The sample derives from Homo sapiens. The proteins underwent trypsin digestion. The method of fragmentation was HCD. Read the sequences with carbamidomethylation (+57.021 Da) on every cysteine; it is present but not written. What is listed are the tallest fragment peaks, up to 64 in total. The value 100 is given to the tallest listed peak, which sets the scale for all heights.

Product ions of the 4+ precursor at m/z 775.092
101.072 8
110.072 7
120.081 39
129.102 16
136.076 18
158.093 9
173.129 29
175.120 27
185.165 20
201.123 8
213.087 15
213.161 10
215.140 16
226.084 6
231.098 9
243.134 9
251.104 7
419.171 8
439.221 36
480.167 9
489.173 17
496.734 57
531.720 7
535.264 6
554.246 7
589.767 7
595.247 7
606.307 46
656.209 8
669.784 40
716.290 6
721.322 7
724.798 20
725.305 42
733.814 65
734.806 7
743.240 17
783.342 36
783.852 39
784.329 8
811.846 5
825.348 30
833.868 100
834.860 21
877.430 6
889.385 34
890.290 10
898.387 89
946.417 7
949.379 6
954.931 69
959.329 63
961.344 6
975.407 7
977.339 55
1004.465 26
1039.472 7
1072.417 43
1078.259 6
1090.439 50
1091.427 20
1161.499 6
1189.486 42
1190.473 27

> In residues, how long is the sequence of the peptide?
Number of residues: 26.

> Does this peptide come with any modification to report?
Nope.

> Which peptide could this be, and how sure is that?
DCQDHSFSIVIETVQCADDRDAVCTR
Posterior probability: 99%

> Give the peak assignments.
Imm-Q: 101.072
Imm-H: 110.072
Imm-F: 120.081
y1-NH3+: 158.093
SI-CO internal: 173.129
y1+: 175.120
IV-CO internal: 185.165
SI internal: 201.123
ET-H2O internal: 213.087
IV internal: 213.161
IE-CO internal: 215.140
ET internal: 231.098
IE internal: 243.134
y3-NH3+: 419.171
y7++: 439.221
b8-H2O++: 480.167
b8++: 489.173
y8++: 496.734
y4+: 535.264
y9++: 554.246
y10++: 589.767
b10++: 595.247
y5+: 606.307
b5+: 656.209
y11++: 669.784
y6+: 721.322
y12-H2O++: 724.798
y12-NH3++: 725.305
y12++: 733.814
b6+: 743.240
y13++: 783.342
y14-NH3++: 825.348
y14++: 833.868
y7+: 877.430
y15-H2O++: 889.385
y15++: 898.387
y16-NH3++: 946.417
y16++: 954.931
b8-H2O+: 959.329
b8+: 977.339
y17++: 1004.465
b9-H2O+: 1072.417
b9+: 1090.439
y10-NH3+: 1161.499
b10+: 1189.486

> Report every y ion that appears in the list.
y1, y4, y5, y6, y7, y8, y9, y10, y11, y12, y13, y14, y15, y16 and y17.

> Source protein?
von Willebrand factor (VWF, P04275), residues 417 to 442.

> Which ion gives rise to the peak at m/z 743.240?
m/z 743.240 is due to b6+, that is, the first 6 residues (DCQDHS), charge 1+.